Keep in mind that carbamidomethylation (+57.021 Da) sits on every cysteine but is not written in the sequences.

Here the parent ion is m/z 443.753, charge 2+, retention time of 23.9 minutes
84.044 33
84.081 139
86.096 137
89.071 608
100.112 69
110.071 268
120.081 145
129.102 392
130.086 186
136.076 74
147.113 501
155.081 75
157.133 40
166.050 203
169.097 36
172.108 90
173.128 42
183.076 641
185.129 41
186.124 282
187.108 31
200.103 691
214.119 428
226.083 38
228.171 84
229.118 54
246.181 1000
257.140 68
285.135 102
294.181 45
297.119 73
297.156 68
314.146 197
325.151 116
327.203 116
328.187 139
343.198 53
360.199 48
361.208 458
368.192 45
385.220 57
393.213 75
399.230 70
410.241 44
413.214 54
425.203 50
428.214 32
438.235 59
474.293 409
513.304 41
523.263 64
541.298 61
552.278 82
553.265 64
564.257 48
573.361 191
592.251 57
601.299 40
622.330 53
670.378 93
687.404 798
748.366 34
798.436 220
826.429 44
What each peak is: 147.11 -> y1 | 246.18 -> y2 | 361.21 -> y3 | 474.29 -> y4 | 573.36 -> y5 | 687.40 -> y6 | 200.10 -> b2 | 314.15 -> b3 | 413.21 -> b4 | 129.10 -> y1-H2O | 130.09 -> y1-NH3 | 228.17 -> y2-H2O | 343.20 -> y3-H2O | 670.38 -> y6-NH3 | 798.44 -> y7-NH3 | 399.23 -> y7-H2O²⁺ | 183.08 -> b2-NH3 | 297.12 -> b3-NH3 | 172.11 -> a2 | 385.22 -> a4 | 186.12 -> NV-CO internal | 214.12 -> NV internal | 229.12 -> ID internal | 327.20 -> NVI internal | 328.19 -> VID internal | 84.04 -> Imm-Q-NH3 | 84.08 -> Imm-K-NH3 | 86.10 -> Imm-L/I
Best match: AQNVIDVK
Posterior probability: 99%
Other candidates: -
Mods: none; Monoisotopic mass: 885.4920 Da; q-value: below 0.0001; Order not shown by the fragments: A1-Q2

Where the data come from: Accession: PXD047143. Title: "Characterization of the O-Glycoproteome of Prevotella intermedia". The sample under study is from Prevotella intermedia ATCC 25611 = DSM 20706. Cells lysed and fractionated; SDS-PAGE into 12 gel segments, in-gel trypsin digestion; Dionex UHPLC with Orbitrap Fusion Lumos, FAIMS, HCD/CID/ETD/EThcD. Cleavage enzyme: trypsin. The data come from Orbitrap Fusion Lumos.